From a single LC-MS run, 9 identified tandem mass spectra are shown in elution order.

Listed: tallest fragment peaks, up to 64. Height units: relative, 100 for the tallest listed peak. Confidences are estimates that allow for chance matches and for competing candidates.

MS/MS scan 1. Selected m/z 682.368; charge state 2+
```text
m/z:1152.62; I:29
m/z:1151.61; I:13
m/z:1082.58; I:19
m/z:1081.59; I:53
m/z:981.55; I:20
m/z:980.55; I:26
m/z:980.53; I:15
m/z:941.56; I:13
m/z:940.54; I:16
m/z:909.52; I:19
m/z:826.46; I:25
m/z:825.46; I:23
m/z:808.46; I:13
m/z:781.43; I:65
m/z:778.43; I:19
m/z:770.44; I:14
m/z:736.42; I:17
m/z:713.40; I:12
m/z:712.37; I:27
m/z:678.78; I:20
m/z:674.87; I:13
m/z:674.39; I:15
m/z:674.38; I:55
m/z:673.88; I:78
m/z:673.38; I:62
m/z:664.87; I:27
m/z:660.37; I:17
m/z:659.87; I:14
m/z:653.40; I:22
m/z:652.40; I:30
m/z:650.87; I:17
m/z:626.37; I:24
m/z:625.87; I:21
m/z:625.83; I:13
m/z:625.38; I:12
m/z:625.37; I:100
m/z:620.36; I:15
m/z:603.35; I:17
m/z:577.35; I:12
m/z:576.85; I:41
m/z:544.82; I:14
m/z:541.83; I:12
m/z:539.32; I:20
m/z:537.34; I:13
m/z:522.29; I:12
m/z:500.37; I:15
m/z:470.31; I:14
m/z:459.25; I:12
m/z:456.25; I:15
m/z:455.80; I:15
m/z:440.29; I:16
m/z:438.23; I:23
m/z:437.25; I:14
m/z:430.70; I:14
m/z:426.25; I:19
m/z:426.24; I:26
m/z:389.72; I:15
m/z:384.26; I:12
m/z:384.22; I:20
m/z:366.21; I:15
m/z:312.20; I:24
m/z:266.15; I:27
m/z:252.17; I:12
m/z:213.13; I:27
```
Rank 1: NPATAKEIINVGH
Posterior probability: 99%
Also possible: none found
Calculated mass: 1362.7256 Da | Explained intensity: 52% | Bond coverage: 11 of 12 | Species: Homo sapiens | Observed mass: 1362.721 Da
Ion assignments: y12(2+) = 625.37; y7 = 781.43; precursor-H2O(2+) = 673.38; y10 = 1081.59; y11(2+) = 576.85; y6 = 652.40; y11 = 1152.62; y2 = 213.13; b7 = 712.37; b3-NH3 = 266.15; y4 = 426.24; y9 = 980.55; y3 = 312.20; b5-NH3 = 438.23; b8 = 825.46; y9 13C = 981.55; b4 = 384.22; y5 = 539.32; y8 = 909.52; y10 13C = 1082.58; b4-H2O = 366.21; b5-H2O = 437.25; b11 = 1151.61; b8-NH3 = 808.46; b7 13C = 713.40; y5-NH3 = 522.29

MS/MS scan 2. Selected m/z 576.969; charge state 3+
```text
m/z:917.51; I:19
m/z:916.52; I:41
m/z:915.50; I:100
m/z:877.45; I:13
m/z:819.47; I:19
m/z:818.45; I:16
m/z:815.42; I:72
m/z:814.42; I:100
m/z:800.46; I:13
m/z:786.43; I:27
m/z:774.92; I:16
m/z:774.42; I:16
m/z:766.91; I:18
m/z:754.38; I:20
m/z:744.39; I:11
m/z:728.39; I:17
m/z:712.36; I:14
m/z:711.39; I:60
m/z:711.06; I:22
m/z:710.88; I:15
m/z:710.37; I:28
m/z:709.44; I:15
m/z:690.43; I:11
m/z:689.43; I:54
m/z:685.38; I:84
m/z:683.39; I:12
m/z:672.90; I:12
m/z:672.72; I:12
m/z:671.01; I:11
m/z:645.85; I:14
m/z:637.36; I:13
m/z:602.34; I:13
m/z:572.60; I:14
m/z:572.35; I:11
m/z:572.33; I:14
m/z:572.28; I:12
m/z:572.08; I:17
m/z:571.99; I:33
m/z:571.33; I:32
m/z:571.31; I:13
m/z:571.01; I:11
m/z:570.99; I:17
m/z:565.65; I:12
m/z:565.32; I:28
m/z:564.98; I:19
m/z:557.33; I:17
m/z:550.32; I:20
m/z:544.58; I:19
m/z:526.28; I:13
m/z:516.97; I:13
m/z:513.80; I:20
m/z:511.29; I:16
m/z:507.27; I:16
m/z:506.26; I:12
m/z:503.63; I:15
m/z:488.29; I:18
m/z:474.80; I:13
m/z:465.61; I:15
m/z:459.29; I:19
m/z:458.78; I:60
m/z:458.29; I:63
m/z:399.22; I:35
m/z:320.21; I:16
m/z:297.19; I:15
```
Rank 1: ADRLTQEPESIRKW
Posterior probability: 99%
Also possible: none found
Calculated mass: 1727.8955 Da | Explained intensity: 36% | Bond coverage: 7 of 13 | Species: Homo sapiens | Observed mass: 1727.885 Da
Ion assignments: b7 = 814.42; y7 = 915.50; b6 = 685.38; y7(2+) = 458.29; y5 = 689.43; y7 13C = 916.52; precursor-H2O(3+) = 571.33; b5 = 557.33; y6 = 818.45; y4 = 602.34; y10(2+) = 637.36; y6-H2O = 800.46; y5 13C = 690.43

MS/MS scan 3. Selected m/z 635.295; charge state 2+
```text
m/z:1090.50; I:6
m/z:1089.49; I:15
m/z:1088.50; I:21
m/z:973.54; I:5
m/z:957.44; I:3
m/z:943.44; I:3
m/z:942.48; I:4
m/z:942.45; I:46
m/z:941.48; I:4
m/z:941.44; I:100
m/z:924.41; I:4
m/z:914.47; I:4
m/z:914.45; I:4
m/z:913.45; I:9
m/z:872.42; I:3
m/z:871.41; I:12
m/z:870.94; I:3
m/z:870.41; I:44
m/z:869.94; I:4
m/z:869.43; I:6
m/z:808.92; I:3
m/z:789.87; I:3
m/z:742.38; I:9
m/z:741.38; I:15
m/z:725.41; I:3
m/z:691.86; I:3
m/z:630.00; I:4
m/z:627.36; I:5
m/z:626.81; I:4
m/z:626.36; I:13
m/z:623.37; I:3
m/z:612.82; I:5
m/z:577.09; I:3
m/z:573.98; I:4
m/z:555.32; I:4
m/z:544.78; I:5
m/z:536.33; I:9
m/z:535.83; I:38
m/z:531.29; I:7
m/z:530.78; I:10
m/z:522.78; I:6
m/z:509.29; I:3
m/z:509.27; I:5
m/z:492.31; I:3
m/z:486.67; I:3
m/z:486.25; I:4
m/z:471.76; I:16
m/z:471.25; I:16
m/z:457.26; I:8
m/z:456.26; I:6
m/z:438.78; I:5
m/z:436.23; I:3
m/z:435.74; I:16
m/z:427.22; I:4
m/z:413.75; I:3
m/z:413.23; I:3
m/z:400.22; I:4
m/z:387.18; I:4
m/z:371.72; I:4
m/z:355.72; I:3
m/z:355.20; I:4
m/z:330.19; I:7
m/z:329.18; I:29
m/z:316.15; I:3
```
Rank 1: ANNRVADEAFY
Posterior probability: 99%
Also possible: none found
Calculated mass: 1268.5786 Da | Explained intensity: 54% | Bond coverage: 6 of 10 | Species: Homo sapiens | Observed mass: 1268.575 Da
Ion assignments: b9 = 941.44; b8 = 870.41; b10-H2O(2+) = 535.83; y2 = 329.18; b10 = 1088.50; b8(2+) = 435.74; b9(2+) = 471.25; b7 = 741.38; b10 13C = 1089.49; b7 13C = 742.38; a9 = 913.45; b4 = 456.26; b9-NH3 = 924.41; b5 = 555.32; y3 = 400.22

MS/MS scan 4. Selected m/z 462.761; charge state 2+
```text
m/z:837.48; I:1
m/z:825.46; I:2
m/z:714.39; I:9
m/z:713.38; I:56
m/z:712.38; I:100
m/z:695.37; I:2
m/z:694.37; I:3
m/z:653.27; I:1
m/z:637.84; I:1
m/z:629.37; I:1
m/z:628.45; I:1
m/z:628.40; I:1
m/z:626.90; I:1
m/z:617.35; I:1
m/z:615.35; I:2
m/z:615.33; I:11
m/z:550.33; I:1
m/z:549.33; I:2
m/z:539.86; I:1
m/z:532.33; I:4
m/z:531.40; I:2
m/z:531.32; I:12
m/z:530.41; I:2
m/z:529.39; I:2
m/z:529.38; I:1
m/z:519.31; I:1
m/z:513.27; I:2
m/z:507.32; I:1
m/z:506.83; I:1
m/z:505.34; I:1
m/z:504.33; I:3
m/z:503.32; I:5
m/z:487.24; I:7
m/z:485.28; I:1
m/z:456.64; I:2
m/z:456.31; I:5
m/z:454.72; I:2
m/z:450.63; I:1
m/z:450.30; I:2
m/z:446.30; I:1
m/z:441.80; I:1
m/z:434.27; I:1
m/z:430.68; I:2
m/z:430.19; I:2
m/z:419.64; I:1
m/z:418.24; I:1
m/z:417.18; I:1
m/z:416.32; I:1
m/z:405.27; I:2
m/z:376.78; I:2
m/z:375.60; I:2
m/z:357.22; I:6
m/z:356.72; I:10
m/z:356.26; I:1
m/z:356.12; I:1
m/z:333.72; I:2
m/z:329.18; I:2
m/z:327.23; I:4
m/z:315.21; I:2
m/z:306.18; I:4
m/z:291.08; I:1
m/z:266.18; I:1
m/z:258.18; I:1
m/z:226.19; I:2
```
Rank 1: VIPKTGFY
Posterior probability: 99%
Also possible: none found
Calculated mass: 923.5117 Da | Explained intensity: 61% | Bond coverage: 4 of 7 | Species: Homo sapiens | Observed mass: 923.507 Da
Ion assignments: y6 = 712.38; y6 13C = 713.38; y5 = 615.33; y6(2+) = 356.72; y4 = 487.24; y6-H2O = 694.37; y2 = 329.18

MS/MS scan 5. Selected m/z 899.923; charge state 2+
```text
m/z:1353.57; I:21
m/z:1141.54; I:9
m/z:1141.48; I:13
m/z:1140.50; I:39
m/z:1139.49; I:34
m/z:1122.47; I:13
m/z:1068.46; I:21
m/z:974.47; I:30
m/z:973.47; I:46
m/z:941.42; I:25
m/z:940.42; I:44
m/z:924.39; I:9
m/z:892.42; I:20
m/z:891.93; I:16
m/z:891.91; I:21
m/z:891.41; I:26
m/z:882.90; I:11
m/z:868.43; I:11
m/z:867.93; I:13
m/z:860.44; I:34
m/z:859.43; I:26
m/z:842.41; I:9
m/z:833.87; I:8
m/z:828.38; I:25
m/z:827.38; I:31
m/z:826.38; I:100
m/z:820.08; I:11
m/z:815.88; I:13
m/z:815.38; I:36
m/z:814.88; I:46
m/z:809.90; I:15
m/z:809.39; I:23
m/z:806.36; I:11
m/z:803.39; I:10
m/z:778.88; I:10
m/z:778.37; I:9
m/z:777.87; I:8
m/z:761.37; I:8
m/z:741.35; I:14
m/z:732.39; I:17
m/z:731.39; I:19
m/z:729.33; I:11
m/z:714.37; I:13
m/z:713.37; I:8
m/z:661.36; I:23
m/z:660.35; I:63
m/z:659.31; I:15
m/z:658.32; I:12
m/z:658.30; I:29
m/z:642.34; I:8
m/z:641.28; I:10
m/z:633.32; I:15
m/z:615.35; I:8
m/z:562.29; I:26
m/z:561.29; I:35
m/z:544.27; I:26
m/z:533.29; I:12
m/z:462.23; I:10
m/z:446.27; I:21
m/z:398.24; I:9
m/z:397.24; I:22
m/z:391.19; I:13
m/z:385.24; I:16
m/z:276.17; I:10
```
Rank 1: VAFQDVAQNPANM[+15.9949]SKY
Posterior probability: 99%
Also possible: none found
Calculated mass: 1797.8356 Da | Explained intensity: 59% | Bond coverage: 11 of 15 | Observed mass: 1797.831 Da
Ion assignments: y7 = 826.38; b6 = 660.35; y14(2+) = 814.88; b9 = 973.47; y8 = 940.42; b5 = 561.29; y10 = 1139.49; y7 13C = 827.38; b9 13C = 974.47; y5 = 658.30; y4 or b5-NH3 = 544.27; b8 = 859.43; y8 13C = 941.42; y7-NH3 or b15(2+) = 809.39; b6 13C = 661.36; y3 = 397.24; y9 = 1068.46; y12 = 1353.57; b4 = 446.27; b7 = 731.39; y13(2+) = 741.35; b7-NH3 = 714.37; y10-NH3 = 1122.47; a5 = 533.29; y6 = 729.33; y5-NH3 = 641.28; b8-NH3 = 842.41; b7-H2O = 713.37

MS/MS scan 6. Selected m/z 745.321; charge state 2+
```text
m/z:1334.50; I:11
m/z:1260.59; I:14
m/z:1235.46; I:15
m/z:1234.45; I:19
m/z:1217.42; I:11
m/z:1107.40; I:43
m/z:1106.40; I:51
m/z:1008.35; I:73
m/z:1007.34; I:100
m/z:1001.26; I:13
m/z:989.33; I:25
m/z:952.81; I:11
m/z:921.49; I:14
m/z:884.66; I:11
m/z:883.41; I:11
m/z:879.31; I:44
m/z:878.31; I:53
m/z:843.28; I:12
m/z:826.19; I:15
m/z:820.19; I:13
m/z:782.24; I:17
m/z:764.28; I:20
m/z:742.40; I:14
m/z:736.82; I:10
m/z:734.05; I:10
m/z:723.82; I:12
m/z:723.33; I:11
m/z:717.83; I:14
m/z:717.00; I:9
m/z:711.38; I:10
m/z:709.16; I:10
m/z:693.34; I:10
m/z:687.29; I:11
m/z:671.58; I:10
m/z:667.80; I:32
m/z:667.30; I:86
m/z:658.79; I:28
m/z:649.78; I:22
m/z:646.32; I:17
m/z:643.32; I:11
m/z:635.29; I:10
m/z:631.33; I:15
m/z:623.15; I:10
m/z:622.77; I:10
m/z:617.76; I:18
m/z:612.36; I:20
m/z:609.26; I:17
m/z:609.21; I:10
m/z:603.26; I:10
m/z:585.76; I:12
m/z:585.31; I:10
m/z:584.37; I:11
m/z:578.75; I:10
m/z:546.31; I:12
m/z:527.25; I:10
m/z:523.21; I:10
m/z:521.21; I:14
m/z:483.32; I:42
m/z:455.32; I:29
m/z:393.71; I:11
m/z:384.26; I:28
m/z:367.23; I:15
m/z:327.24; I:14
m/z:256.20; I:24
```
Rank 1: GVVQVENENHCDF
Posterior probability: 99%
Also possible: none found
Calculated mass: 1488.6303 Da | Explained intensity: 55% | Bond coverage: 9 of 12 | Observed mass: 1488.627 Da
Ion assignments: y8 = 1007.34; y11(2+) = 667.30; y8 13C = 1008.35; y7 = 878.31; y9 = 1106.40; y9 13C = 1107.40; b5 = 483.32; a5 = 455.32; b4 = 384.26; y8-H2O = 989.33; b3 = 256.20; y6 = 764.28; b6 = 612.36; y10 = 1234.45; y10(2+) = 617.76; b4-NH3 = 367.23; y10 13C = 1235.46; y4 = 521.21; a6 = 584.37; y10-NH3 = 1217.42; y5 = 635.29; y12(2+) = 717.00

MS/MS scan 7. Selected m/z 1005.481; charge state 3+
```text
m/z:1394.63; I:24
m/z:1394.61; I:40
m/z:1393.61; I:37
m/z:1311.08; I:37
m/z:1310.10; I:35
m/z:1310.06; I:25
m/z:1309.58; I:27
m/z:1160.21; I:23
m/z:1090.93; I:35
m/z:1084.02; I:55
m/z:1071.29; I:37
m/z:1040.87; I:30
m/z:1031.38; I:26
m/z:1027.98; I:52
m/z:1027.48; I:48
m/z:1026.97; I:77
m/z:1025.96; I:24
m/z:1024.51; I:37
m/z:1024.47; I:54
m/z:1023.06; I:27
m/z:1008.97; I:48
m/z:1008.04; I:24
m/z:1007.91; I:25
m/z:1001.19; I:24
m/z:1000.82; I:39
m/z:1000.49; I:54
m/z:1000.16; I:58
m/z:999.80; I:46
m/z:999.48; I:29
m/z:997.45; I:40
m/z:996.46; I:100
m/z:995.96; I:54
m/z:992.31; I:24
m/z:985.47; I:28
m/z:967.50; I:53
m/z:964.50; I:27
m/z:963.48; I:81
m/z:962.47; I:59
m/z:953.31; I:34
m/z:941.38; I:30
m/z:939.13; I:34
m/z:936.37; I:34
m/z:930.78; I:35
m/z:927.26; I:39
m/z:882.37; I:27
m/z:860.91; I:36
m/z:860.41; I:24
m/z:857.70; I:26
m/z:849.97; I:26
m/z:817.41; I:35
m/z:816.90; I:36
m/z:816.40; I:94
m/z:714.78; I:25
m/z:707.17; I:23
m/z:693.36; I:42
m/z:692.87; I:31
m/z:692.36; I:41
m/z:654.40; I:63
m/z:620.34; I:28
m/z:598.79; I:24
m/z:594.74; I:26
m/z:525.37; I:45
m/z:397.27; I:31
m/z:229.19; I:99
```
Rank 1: AEYEKVELPSEEQVSGSQGPSEEKPAPL
Posterior probability: 90%
Also possible: none found
Calculated mass: 3013.4404 Da | Explained intensity: 37% | Bond coverage: 11 of 27 | Species: Homo sapiens | Observed mass: 3013.421 Da
Ion assignments: b18(2+) = 996.46; y2 = 229.19; b14(2+) = 816.40; y20(2+) = 1026.97; y6 = 654.40; b8 = 962.47; y21(2+) = 1084.02; y9 = 967.50; precursor-H2O(3+) = 999.80; y5 = 525.37; y14(2+) = 692.36; y10 = 1024.51; b26(2+) = 1393.61; b24(2+) = 1310.10; y26(3+) = 939.13; y4 = 397.27; y12(2+) = 620.34

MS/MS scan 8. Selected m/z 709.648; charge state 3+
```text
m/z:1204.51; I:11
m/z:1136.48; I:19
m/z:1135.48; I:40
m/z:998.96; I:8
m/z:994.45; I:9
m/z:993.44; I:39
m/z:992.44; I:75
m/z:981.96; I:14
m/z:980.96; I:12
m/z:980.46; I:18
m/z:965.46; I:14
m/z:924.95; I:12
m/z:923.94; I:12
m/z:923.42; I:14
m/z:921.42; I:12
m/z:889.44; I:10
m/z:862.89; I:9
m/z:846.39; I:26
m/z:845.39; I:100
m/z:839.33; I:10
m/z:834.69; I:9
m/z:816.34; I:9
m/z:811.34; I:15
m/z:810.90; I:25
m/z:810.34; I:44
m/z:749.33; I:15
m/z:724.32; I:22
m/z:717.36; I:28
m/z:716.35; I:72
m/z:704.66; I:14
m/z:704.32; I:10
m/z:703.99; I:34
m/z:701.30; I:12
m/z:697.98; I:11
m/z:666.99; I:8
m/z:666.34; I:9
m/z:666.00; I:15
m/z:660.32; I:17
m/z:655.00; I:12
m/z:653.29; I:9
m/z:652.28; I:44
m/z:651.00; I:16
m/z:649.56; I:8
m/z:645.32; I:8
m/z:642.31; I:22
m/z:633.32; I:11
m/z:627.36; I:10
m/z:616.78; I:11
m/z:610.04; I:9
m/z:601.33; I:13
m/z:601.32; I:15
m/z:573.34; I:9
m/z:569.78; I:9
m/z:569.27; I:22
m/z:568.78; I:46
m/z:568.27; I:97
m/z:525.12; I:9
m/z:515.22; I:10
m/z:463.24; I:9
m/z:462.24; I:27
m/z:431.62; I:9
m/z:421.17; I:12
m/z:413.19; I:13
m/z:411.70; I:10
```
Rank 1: RFPAEDEFPDLSAHNNHM
Posterior probability: 90%
Also possible: none found
Calculated mass: 2125.9276 Da | Explained intensity: 55% | Bond coverage: 8 of 17 | Species: Homo sapiens | Observed mass: 2125.922 Da
Ion assignments: b7 = 845.39; y10(2+) = 568.27; b8 = 992.44; b6 = 716.35; y5 = 652.28; y7 = 810.34; y10 = 1135.48; b8 13C = 993.44; precursor-H2O(3+) = 703.99; b6 13C = 717.36; y8(2+) = 462.24; b7 13C = 846.39; y10 13C = 1136.48; b5 = 601.32; y8 = 923.42; b10 = 1204.51; y4 = 515.22; a5 = 573.34; y5 13C = 653.29

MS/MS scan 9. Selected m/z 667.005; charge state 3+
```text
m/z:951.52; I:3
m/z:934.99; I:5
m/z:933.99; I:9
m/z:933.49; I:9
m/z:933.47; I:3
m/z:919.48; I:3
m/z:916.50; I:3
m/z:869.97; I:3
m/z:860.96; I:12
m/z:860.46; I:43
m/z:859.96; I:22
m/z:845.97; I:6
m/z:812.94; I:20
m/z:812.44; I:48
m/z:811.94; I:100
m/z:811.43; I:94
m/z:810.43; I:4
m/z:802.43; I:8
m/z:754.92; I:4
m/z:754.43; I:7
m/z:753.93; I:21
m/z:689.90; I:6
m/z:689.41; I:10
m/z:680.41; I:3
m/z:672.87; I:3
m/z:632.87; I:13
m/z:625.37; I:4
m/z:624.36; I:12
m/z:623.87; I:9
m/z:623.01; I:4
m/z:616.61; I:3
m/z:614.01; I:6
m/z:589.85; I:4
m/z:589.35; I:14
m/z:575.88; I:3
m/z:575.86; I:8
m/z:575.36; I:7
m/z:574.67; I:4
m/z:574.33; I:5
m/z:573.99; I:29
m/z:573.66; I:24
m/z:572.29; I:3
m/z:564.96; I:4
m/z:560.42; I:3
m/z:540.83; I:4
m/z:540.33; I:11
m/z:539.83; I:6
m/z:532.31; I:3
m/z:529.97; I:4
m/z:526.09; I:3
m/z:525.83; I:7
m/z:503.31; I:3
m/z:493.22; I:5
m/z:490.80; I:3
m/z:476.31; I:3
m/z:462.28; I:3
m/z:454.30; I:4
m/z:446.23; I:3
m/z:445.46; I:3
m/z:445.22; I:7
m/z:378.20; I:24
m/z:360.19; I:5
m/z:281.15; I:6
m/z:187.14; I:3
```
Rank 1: KSFIKDYPVVSIEDPFD
Posterior probability: 99%
Also possible: none found
Calculated mass: 1997.9986 Da | Explained intensity: 37% | Bond coverage: 9 of 16 | Species: Homo sapiens | Observed mass: 1997.993 Da
Ion assignments: b14(2+) = 811.43; b15(3+) = 573.99; y3 = 378.20; b15(2+) = 859.96; b13(2+) = 753.93; b10(2+) = 589.35; b11(2+) = 632.87; b12(2+) = 689.41; b16(2+) = 933.49; b11-H2O(2+) = 623.87; y2 = 281.15; b9(2+) = 539.83; y4 = 493.22; b4 = 476.31

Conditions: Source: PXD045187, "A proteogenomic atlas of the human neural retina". The analysed material came from Homo sapiens. Sample conditions: material: neural retina; clinical group: healthy (no visual impairment). Proteolysis was carried out with chymotrypsin. Source instrument: timsTOF Pro 2. Expect fragment mass errors of up to 0.5 m/z.